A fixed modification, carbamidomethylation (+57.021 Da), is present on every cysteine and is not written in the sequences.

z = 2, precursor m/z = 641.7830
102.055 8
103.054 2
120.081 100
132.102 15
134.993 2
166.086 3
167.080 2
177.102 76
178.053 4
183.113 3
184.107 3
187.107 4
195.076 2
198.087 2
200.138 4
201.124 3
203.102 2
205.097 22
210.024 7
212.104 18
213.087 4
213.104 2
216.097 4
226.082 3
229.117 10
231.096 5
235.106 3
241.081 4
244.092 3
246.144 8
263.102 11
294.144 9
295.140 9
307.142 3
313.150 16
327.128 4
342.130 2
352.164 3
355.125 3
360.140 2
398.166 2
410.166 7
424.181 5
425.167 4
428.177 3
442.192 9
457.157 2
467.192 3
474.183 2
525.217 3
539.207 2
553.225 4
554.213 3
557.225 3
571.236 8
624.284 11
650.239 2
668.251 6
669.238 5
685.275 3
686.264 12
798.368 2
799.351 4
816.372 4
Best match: GFFDPNTEENL, probability 0.98
Modified residues: none
Calculated mass: 1281.5513 Da
Mass error: +0.1 ppm
Matched intensity: 75%
Bonds covered: 5 of 10
Observed mass: 1281.551 Da
Termini: one end was not made by the enzyme
Fragment annotation: imm F (120.081) | a2 (177.102) | b2 (205.097) | internal PN (212.104) | internal PNT (313.150) | y1 (132.102) | internal FD (263.102) | y2-NH3 (229.117) | internal PNT-H2O (295.140) | internal PNTE (442.192) | imm E (102.055) | internal PNTEE (571.236) | y2 (246.144) | internal TE (231.096) | internal DP (213.087) | internal DPN (327.128) | internal NT (216.097) | y7-NH3 (799.351) | y7 (816.372) | b4 (467.192) | internal PN-CO (184.107) | b3 (352.164) | internal EN-H2O (226.082) | internal PNTEEN (685.275) | internal EN (244.092) | internal DPNT (428.177) | internal FD-CO (235.106) | y7-H2O (798.368) | internal TEE (360.140) | internal NTEE (474.183) | internal TEE-H2O (342.130) | internal NT-H2O (198.087) | internal TE-CO (203.102)

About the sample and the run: The biological material was derived from Homo sapiens. Sample conditions: material: eccrine sweat; clinical group: healthy. Proteolytic enzyme: trypsin. The mass spectrometer was Q Exactive Plus. Processing: isotope clusters collapsed and converted to charge 1; other peaks left as measured.